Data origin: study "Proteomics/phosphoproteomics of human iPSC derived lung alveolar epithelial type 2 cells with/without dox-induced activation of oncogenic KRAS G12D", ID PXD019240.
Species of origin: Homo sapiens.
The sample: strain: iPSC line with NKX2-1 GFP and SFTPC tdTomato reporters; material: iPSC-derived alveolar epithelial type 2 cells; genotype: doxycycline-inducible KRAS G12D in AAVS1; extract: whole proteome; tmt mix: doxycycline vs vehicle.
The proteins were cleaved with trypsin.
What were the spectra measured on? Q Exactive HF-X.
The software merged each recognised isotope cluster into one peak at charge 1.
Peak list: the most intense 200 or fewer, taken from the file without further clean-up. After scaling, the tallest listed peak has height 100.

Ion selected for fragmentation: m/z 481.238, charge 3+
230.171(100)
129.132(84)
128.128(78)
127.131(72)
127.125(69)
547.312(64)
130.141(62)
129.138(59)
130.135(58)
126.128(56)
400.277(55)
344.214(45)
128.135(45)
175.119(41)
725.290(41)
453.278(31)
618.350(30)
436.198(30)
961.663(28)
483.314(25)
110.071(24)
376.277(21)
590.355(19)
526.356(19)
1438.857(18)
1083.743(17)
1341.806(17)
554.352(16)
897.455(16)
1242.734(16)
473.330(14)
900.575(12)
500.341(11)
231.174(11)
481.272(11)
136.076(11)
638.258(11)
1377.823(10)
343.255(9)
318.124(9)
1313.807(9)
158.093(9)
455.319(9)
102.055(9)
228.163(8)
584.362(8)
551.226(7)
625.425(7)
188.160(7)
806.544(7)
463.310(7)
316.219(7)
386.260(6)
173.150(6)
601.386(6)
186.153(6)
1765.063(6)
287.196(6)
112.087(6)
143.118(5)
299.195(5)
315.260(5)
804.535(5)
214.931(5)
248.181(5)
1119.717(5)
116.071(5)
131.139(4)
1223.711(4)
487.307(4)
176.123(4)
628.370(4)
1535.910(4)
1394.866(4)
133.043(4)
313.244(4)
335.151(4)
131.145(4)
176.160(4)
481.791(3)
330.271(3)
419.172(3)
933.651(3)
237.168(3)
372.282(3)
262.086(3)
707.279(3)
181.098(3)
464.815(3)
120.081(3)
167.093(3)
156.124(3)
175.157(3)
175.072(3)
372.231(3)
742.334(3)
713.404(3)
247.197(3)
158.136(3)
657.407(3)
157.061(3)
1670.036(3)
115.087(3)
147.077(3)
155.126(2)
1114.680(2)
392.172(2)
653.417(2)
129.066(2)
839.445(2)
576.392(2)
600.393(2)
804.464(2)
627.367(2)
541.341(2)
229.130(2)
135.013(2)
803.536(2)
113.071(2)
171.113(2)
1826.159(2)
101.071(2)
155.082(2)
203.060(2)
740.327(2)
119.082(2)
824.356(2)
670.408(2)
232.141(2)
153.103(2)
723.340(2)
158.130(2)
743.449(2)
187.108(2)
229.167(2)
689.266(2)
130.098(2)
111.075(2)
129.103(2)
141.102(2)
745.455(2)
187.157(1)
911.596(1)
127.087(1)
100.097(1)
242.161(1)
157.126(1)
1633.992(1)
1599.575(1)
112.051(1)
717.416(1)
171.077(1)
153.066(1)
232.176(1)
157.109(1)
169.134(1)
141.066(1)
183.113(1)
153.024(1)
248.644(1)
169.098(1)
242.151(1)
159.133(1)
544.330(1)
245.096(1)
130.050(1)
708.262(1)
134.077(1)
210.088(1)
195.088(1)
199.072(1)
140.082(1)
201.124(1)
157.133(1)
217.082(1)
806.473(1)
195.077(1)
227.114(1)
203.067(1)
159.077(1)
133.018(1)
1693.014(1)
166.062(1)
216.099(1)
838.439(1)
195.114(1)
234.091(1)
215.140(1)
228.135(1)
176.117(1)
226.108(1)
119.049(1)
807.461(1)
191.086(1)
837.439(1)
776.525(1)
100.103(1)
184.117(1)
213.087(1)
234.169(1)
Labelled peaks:
- 230.171: cleaved tag
- 129.132: tag reporter
- 128.128: tag reporter
- 127.131: tag reporter
- 127.125: tag reporter
- 547.312: b3
- 130.141: tag reporter
- 129.138: tag reporter
- 130.135: tag reporter
- 126.128: tag reporter
- 400.277: b2
- 128.135: tag reporter
- 175.119: y1
- 725.290: y6
- 618.350: b4
- 436.198: y3
- 483.314: b3-CH4SO
- 590.355: a4
- 554.352: b4-CH4SO
- 231.174: cleaved tag M+1
- 638.258: y5
- 343.255: b1
- 318.124: y2-NH3
- 158.093: y1-NH3
- 551.226: y4
- 112.087: imm. R-NH3
- 315.260: a1
- 131.139: tag reporter
- 176.123: y1 M+1
- 133.043: imm. C(cam)
- 335.151: y2
- 131.145: tag reporter
- 419.172: y3-NH3
- 372.282: a2
- 707.279: y6-H2O
- 653.417: b5-CH4SO
- 824.356: y7
- 717.416: b5
- 232.176: cleaved tag M+2
- 157.109: y1-H2O
- 708.262: y6-NH3
- 210.088: y3-NH3++
Match: (+229.16)-LGM(+15.99)AVSSDTC(+57.02)R
Match probability: 99%
Runners-up: none
Mods: a TMT 6/10/11-plex tag on the N-terminus, oxidation on M3 and carbamidomethylation on C10 | Chemical formula: C54[13C]4H101N16[15N]O21S2 | Explained intensity: 62% | Backbone bonds with an ion: 10 of 10 | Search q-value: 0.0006 | Protein match: COMM domain-containing protein 6 (COMMD6, Q7Z4G1) | Measured neutral mass: 1440.692 Da